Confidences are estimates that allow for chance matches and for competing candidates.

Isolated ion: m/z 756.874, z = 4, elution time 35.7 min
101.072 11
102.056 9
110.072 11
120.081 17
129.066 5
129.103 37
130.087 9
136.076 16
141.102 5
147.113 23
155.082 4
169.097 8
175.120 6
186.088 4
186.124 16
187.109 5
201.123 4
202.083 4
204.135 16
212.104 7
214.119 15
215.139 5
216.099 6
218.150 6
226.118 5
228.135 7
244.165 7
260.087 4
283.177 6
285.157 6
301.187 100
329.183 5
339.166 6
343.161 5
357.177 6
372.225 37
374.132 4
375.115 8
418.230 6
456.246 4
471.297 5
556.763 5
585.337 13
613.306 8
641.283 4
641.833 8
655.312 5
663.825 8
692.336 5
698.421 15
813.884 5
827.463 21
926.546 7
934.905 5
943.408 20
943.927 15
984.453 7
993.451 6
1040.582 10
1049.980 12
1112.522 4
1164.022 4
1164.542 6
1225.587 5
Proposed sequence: KNHKEEMSQLTGQN[Deamidated]SGDVNVEINVAPGK (85%); KNHKEEMSQLTGQ[Deamidated]NSGDVNVEINVAPGK (15%)
Elemental formula: C125H206N38O47S
Source protein: Keratin, type I cytoskeletal 9 (KRT9, P35527)
Residues: 290-317
Taxon: Homo sapiens
Observed mass: 3023.467 Da
Labelled peaks under the best match: {"immonium Q": 101.072, "immonium E": 102.056, "immonium H": 110.072, "y1-H2O": 129.103, "y1-NH3": 130.087, "int AP-CO": 141.102, "y1": 147.113, "int PG": 155.082, "int AP": 169.097, "int GQ": 186.088, "y2-H2O": 186.124, "y2-NH3": 187.109, "y2": 204.135, "int VN": 214.119, "int LT": 215.139, "int SQ": 216.099, "b2-NH3": 226.118, "int IN": 228.135, "int N[Deamidated]SG": 260.087, "y3-H2O": 283.177, "int NVA": 285.157, "y3": 301.187, "int SQL": 329.183, "int EIN-H2O": 339.166, "int NVE": 343.161, "int EIN": 357.177, "y4": 372.225, "int N[Deamidated]SGD": 375.115, "int NVEI": 456.246, "y5": 471.297, "b9²⁺": 556.763, "y6": 585.337, "b10²⁺": 613.306, "b11-NH3²⁺": 655.312, "b11²⁺": 663.825, "b12²⁺": 692.336, "y7": 698.421, "b14²⁺": 813.884, "y8": 827.463, "b17-NH3²⁺": 934.905, "b8": 984.453, "y10": 1040.582, "b19²⁺": 1049.980, "b9": 1112.522, "b21²⁺": 1164.022, "b10": 1225.587}

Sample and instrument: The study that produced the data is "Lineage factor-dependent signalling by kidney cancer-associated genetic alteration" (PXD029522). Sample: Homo sapiens. Sample conditions: material: cells; health: clear cell renal cell carcinoma; treatment: anti-HIF2A pull-down. Proteolysis: trypsin. Instrument used: Q Exactive. Fragmentation used: HCD.